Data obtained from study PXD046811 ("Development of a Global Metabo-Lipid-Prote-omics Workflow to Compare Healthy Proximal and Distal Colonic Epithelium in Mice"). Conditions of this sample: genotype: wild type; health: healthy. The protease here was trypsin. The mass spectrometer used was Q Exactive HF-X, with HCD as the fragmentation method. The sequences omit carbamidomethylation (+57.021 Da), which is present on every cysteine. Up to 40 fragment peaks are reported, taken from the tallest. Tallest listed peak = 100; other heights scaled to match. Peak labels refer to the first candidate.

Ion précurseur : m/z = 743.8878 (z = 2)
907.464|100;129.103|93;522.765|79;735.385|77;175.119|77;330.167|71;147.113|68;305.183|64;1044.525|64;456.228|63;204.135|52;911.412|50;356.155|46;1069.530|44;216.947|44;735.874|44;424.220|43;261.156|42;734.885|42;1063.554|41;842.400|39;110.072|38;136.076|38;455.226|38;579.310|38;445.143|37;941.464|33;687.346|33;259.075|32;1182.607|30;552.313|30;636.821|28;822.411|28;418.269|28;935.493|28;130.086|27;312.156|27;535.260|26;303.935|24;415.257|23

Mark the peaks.
* 147.11 = y1 +K
* 261.16 = y2 +N
* 424.22 = y3 +Y
* 907.46 = y8
* 1044.53 = y9 +H
* 522.77 = y9++
* 579.31 = y10++ +I
* 636.82 = y11++ +D
* 687.35 = y12++ +T
* 330.17 = b3 +LTD
* 822.41 = b8
* 935.49 = b9 +L
* 1063.55 = b10 +Q
* 129.10 = y1-H2O
* 130.09 = y1-NH3
* 312.16 = b3-H2O
* 734.89 = p-H2O++
* 110.07 = immonium H
* 136.08 = immonium Y

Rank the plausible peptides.
LTDIHGNALQYNK 0.99